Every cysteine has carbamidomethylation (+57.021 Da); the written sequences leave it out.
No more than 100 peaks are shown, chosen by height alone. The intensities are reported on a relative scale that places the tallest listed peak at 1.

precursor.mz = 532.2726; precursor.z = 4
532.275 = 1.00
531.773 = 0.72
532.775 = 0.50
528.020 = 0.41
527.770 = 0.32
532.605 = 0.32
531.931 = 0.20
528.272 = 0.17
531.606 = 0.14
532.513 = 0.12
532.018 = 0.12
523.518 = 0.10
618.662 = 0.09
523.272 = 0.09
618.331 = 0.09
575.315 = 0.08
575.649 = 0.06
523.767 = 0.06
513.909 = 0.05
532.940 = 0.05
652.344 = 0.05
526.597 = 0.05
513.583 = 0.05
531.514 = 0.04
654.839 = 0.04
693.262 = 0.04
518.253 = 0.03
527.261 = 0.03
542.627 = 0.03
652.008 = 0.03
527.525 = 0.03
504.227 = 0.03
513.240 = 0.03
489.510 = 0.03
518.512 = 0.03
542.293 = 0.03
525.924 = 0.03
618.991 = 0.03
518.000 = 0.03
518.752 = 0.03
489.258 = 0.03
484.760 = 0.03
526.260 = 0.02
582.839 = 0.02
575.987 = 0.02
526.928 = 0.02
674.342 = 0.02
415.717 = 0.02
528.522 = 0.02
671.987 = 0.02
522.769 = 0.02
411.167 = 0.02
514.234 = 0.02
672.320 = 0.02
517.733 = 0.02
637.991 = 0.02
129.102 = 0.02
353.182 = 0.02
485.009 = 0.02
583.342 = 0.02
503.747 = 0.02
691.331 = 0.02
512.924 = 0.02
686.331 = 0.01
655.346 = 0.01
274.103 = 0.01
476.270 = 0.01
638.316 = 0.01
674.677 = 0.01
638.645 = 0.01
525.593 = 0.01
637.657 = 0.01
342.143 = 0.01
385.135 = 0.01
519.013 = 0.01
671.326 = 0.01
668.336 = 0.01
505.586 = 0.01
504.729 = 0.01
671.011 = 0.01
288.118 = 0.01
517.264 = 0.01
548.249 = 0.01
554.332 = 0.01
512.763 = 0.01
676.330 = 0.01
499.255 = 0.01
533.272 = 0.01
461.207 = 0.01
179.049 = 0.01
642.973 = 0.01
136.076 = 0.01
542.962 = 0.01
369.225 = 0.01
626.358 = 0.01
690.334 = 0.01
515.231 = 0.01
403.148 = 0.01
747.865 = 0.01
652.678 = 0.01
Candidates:
  DGTEVRCGSGGPPIITKPER | 90%
Chemical formula: C88H148N28O31S
Theoretical neutral mass: 2125.0586 Da
Intensity explained: 42%
Neutral mass: 2125.061 Da
Peak annotations: 532.275 (precursor++++), 528.020 (precursor-NH3++++), 527.770 (precursor-H2O++++), 528.272 (precursor-NH3++++ isotope), 618.662 (y17+++ isotope), 618.331 (y17+++), 575.315 (y16+++), 575.649 (y16+++ isotope), 652.344 (y18+++ isotope), 542.627 (y15+++ isotope), 652.008 (y18+++), 489.510 (y18++++ isotope), 542.293 (y15+++), 618.991 (y17+++ 2nd isotope), 489.258 (y18++++), 582.839 (y11++), 575.987 (y16+++ 2nd isotope), 528.522 (precursor-NH3++++ 2nd isotope), 583.342 (y11++ isotope), 274.103 (b3), 385.135 (b4-H2O), 671.011 (y19+++), 288.118 (int GTE), 554.332 (y10++), 542.962 (y15+++ 2nd isotope), 626.358 (y12++), 403.148 (b4), 652.678 (y18+++ 2nd isotope)

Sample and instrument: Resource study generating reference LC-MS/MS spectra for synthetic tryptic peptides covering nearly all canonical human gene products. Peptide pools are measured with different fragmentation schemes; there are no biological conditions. Sample conditions: run type: standard. Dissociation method: HCD. These are synthetic peptides, not a digest.